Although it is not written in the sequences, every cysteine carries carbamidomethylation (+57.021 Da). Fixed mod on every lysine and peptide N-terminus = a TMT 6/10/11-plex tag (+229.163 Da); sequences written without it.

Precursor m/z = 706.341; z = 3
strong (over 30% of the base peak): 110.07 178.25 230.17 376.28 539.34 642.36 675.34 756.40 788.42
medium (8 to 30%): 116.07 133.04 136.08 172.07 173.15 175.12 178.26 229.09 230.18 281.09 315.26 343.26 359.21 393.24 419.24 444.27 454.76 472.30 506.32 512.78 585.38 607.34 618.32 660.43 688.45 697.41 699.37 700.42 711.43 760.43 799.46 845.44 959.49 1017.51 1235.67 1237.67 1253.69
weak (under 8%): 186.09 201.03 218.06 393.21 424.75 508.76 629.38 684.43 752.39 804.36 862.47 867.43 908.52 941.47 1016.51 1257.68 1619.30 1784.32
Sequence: LCDGLGNGCGQGCYK (confidence 0.99)
Elemental formula: C81[13C]8H143N23[15N]2O28S3
Calculated mass: 2115.9906 Da
Bonds covered: 12 of 14
Order not fixed by the main ion series: C2-D3, G10-Q11
Annotation: immonium C(cam) at 133.04, immonium Y at 136.08, int GNG at 229.09, tag ion at 230.17, a1 at 315.26, b1 at 343.26, y1 at 376.28, y2 at 539.34, b3 at 618.32, b4 at 675.34, y3 at 699.37, y4 at 756.40, a5 at 760.43, b5 at 788.42, b6 at 845.44, y5-NH3 at 867.43, y6 at 941.47, b7 at 959.49, b8 at 1016.51, b8 iso1 at 1017.51

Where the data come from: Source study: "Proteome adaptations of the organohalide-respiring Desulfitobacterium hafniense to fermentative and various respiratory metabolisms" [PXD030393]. The biological material was derived from Desulfitobacterium hafniense DCB-2. Experimental condition: strain: DCB-2; material: cells; extract: OFF-Gel peptide fraction; fraction: 05. The protein sample was treated with trypsin for digestion. MS instrument: Orbitrap Fusion Lumos | fragmentation: HCD.